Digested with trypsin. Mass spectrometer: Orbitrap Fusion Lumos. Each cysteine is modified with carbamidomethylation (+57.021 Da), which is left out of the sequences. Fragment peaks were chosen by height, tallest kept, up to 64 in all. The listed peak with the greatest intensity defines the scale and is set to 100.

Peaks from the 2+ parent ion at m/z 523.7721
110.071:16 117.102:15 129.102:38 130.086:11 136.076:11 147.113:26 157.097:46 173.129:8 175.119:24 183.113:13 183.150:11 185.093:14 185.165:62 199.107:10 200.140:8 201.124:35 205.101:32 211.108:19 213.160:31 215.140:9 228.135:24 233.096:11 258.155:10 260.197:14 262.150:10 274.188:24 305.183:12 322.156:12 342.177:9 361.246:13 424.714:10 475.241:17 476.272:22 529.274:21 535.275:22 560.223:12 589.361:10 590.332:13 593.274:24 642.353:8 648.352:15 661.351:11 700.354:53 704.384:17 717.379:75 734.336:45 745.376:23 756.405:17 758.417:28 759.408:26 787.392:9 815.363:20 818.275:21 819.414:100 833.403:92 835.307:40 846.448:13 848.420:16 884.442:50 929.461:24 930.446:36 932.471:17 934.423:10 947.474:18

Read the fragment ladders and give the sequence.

The neutral mass of the precursor (m/z 523.7721, 2+) is 1045.530 Da.

y ladder (C-terminus first), start = water + proton (19.018):
y1 147.113: +128.095 = K
y2 260.197: +113.084 = L/I
y3 361.246: +101.049 = T
y4 476.272: +115.026 = D
y5 589.361: +113.089 = L/I
y6 704.384: +115.023 = D
y7 819.414: +115.030 = D
y8 947.474: +128.060 = Q
Step from the last y ion to MH+: 99.06 = V

It matches VQDDIDTLK, which is 1045.529 Da by calculation. Telling L from I takes more than these masses.

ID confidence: very strong
Peak identities:
819.41 y7
129.10 y1-H2O
930.45 y8-NH3
147.11 y1
228.14 b2
929.46 y8-H2O
476.27 y4
211.11 b2-NH3
947.47 y8
704.38 y6
260.20 y2
361.25 y3
130.09 y1-NH3
589.36 y5
200.14 a2